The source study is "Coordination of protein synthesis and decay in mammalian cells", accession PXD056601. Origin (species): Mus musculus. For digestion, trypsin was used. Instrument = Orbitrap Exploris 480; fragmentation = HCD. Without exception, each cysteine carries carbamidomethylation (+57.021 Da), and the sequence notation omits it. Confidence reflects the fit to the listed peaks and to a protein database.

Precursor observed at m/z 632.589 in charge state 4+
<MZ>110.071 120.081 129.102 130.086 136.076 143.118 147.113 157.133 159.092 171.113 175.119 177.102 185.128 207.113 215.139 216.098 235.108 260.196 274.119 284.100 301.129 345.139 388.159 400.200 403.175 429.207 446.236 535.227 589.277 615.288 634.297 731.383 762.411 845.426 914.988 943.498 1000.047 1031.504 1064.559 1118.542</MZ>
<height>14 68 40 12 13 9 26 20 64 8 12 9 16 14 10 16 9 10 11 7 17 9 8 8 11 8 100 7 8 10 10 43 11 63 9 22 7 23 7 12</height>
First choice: IASQELGPAVDKDKEALMEEILK
Confidence in the match: 0.90
Modifications: none; Molecular formula: C110H187N27O38S; Monoisotopic mass: 2526.3251 Da; Share of listed intensity explained: 23%; Backbone bonds with an ion: 8 of 22; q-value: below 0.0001; Protein match: Protein bicaudal D homolog 2 (Bicd2, Q921C5); Location: 652-674; Protein's organism: Mus musculus; Residues whose order the peaks leave open: I1-A2, S3-Q4, P8-L17, M18-I21
Interpreted peaks: 129.102 -> y1-18, 130.086 -> y1-17, 147.113 -> y1, 157.133 -> a2, 185.128 -> b2, 260.196 -> y2, 762.411 -> y6, 914.988 -> y16^2, 943.498 -> y17^2, 1000.047 -> y18^2, 1064.559 -> y19^2
Likely interfering peptide: FSWNVWPSSR (2+, m/z 633.31): 175.119 -> y1, 235.108 -> b2, 446.236 -> y4, 535.227 -> b4, 634.297 -> b5, 731.383 -> y6, 845.426 -> y7, 1031.504 -> y8, 1118.542 -> y9